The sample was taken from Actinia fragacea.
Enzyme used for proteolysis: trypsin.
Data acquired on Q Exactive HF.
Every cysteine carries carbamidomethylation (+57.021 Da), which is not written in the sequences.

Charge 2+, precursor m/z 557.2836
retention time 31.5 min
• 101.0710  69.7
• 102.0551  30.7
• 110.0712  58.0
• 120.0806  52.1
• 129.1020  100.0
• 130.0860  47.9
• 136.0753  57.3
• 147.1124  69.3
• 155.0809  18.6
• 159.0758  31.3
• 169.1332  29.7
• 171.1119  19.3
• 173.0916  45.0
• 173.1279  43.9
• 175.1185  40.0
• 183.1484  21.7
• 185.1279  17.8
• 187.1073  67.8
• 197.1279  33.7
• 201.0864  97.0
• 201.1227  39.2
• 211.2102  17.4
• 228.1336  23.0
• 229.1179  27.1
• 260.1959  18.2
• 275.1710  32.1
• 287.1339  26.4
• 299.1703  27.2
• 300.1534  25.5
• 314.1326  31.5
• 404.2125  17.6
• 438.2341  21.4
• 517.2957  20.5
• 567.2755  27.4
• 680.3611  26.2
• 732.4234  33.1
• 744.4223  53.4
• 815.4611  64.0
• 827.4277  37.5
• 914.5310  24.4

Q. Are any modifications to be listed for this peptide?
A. No, there is none to report.

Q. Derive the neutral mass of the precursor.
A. The value is 1112.553 Da, the product of (m/z − 1.00728) and 2.

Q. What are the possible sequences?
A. TGQFLEYQK (99%)

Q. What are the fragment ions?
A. 101.0710 Q immonium, 102.0551 E immonium, 120.0806 F immonium, 129.1020 y1-H2O, 130.0860 y1-NH3, 136.0753 Y immonium, 147.1124 y1, 159.0758 b2, 275.1710 y2, 287.1339 b3, 438.2341 y3, 567.2755 y4, 680.3611 y5, 827.4277 y6

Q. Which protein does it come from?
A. Transmembrane protein 120A-like (LOC116287141, A0A6P8HAC7, Actinia tenebrosa), residues 29 to 37.

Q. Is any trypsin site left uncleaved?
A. Zero missed sites.

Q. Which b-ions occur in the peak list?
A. b2 and b3.